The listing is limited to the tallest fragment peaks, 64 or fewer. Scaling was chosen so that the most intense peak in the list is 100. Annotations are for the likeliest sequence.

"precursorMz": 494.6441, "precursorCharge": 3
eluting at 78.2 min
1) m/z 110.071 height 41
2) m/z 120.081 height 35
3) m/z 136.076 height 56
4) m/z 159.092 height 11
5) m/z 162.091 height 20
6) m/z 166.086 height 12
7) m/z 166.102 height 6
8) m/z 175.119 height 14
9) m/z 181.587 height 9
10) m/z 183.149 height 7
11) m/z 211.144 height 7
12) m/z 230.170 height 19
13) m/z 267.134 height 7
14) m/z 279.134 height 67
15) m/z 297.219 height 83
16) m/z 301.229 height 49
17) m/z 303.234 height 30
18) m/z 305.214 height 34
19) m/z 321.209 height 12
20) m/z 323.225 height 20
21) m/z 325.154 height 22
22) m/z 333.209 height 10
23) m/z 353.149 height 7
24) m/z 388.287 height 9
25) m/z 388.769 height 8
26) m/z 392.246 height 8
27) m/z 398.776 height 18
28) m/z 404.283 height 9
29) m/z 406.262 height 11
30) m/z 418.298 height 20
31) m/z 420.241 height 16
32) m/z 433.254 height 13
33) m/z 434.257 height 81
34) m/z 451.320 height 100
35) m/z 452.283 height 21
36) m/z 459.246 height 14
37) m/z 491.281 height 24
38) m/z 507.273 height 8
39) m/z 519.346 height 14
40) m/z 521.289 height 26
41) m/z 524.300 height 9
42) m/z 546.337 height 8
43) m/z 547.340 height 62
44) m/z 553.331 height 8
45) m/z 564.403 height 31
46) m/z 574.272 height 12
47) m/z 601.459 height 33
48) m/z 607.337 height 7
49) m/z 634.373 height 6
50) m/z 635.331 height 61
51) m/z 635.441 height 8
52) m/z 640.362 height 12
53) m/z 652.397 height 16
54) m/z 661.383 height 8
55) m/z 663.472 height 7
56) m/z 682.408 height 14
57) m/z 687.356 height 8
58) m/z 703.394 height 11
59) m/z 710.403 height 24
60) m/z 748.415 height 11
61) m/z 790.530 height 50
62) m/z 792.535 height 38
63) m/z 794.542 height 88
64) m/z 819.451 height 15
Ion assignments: 451.32 = y1 +K[+304.2071], 564.40 = y2 +L, 663.47 = y3 +V, 420.24 = b1 +[+304.2071]-D, 507.27 = b2 +S, 635.33 = b3 +Q, 748.42 = b4 +L, 819.45 = b5 +A, 392.25 = a1, 607.34 = a3, 305.21 = cleaved tag
Candidate: [+304.2071]-DSQLAVLK[+304.2071] (0.99)
Modifications: a TMTpro tag on the N-terminus and a TMTpro tag on K8; Molecular formula: C54[13C]14H118N12[15N]4O19; Calculated monoisotopic mass: 1480.9110 Da; Precursor error: -0.4 ppm; Bonds covered: 7 of 7; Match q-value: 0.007; Source protein: Golgin subfamily A member 5 (Golga5, Q9QYE6); Position in protein: 296-303; Precursor neutral mass: 1480.910 Da; Stretches of unproven order: none

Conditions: The origin of the sample is Mus musculus. The sample: material: chondrocytes; extract: total protein (unenriched); fraction: 08. The protein sample was treated with trypsin for digestion. Instrument of acquisition: Orbitrap Fusion Lumos.